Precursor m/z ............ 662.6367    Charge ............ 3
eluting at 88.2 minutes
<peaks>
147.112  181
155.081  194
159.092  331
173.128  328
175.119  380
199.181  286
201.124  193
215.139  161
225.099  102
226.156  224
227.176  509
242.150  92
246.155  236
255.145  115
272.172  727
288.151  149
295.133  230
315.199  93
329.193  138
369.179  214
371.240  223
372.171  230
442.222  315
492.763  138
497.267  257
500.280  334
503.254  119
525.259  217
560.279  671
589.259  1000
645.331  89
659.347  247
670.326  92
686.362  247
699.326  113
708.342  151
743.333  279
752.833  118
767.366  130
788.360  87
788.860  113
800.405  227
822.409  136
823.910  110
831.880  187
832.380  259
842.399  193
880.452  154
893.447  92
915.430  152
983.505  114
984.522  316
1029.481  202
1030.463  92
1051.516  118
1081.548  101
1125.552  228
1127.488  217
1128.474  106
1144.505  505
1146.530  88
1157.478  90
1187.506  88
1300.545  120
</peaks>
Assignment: RMPGM(ox)PGVDNDNWEVPR
Probability correct: 98%
Elemental formula: C83H128N26O27S2
Monoisotopic mass: 1984.8884 Da
Precursor mass error: -0.0 ppm
Backbone bonds with an ion: 13 of 16
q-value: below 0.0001
Observed mass: 1984.888 Da
Order taken from the database: R1-M2, P3-G4, P6-G7
Fragment annotation: 175.119 (y1) | 272.172 (y2) | 371.240 (y3) | 500.280 (y4) | 686.362 (y5) | 800.405 (y6) | 915.430 (y7) | 1029.481 (y8) | 1144.505 (y9) | 699.326 (y12++) | 288.151 (b2) | 442.222 (b4) | 589.259 (b5) | 295.133 (b5++) | 743.333 (b7) | 372.171 (b7++) | 842.399 (b8) | 1300.545 (b12) | 255.145 (y2-NH3) | 525.259 (b5-CH4SO) | 155.081 (int(PG)) | 369.179 (int(PGVD)) | 159.092 (imm(W))

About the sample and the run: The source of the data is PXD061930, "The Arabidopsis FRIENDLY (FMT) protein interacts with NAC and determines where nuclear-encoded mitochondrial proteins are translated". The sample was prepared from Arabidopsis thaliana. Experimental condition: material: seedlings; time: 8 days growth, 6 h biotin labelling; medium: liquid medium; extract: streptavidin-purified biotinylated proteins, on-bead trypsin digest. Peptides were produced with trypsin as the protease. Measurements were performed with Q Exactive Plus as the instrument.